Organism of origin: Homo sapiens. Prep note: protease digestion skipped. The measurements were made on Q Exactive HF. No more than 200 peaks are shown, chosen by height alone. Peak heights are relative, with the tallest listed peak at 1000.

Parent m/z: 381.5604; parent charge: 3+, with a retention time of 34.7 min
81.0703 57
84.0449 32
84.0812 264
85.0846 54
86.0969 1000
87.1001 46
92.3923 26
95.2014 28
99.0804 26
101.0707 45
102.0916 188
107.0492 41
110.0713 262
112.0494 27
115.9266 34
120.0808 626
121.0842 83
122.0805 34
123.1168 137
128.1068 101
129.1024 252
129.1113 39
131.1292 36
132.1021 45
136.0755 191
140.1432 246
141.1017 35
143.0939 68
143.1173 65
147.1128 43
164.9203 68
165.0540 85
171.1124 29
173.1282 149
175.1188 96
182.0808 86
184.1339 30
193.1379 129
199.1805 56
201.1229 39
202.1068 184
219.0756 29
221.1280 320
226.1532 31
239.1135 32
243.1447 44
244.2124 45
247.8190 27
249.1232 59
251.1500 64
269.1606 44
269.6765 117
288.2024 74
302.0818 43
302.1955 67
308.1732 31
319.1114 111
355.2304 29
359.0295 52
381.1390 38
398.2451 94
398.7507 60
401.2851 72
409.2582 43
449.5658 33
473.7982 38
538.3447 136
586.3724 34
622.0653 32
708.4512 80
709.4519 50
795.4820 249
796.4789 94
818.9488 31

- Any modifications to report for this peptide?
  No, nothing to report.

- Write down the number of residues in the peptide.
  It has 10 residues.

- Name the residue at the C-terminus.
  Arginine, symbol R.

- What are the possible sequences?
  - VTFSGIHLLR	99%

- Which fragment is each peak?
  {"86.0969": "imm. L/I", "120.0808": "imm. F", "221.1280": "TF-CO internal", "110.0713": "imm. H", "795.4820": "y7", "173.1282": "a2", "538.3447": "y4", "269.6765": "y4^2+", "175.1188": "y1", "398.2451": "y7^2+", "796.4789": "y7 13C", "121.0842": "imm. F 13C", "708.4512": "y6", "288.2024": "y2", "401.2851": "y3", "143.1173": "GI-CO internal", "251.1500": "IH internal", "398.7507": "y7^2+ 13C", "249.1232": "TF internal", "709.4519": "y6 13C", "87.1001": "imm. L/I 13C", "201.1229": "b2", "308.1732": "GIH internal", "171.1124": "GI internal"}

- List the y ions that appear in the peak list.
  y1, y2, y3, y4, y6 and y7.

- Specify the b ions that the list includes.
  b2.

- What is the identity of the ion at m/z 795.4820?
  The peak at m/z 795.4820 comes from y7, that is, the last 7 residues (SGIHLLR), charge 1+.

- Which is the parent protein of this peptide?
  GTP-binding protein 8 (GTPBP8, Q8N3Z3), residues 264 to 273.